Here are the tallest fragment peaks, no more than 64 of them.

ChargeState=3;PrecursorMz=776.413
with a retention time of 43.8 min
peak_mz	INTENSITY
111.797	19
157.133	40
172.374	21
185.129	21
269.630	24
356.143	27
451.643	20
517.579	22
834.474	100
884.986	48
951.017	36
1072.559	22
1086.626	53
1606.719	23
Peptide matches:
* AINEMTPEEIIDTVKVAGLAGR - 60%
Observed mass: 2326.217 Da
Fragment assignments: 157.133 a2; 185.129 b2; 356.143 int PEE; 834.474 y16 2+; 884.986 y17 2+; 1086.626 y11

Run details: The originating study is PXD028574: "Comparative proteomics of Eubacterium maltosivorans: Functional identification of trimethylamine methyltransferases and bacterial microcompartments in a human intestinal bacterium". Material from Eubacterium maltosivorans was analysed. Sample conditions: material: cells; medium: basal medium with 2.5 g/L peptone and 2.5 g/L yeast extract; treatment: betaine; dose: 20 mM; time: late exponential phase. The enzyme used for digestion was trypsin. Fragment spectra were generated by HCD and measured on Orbitrap Exploris 480.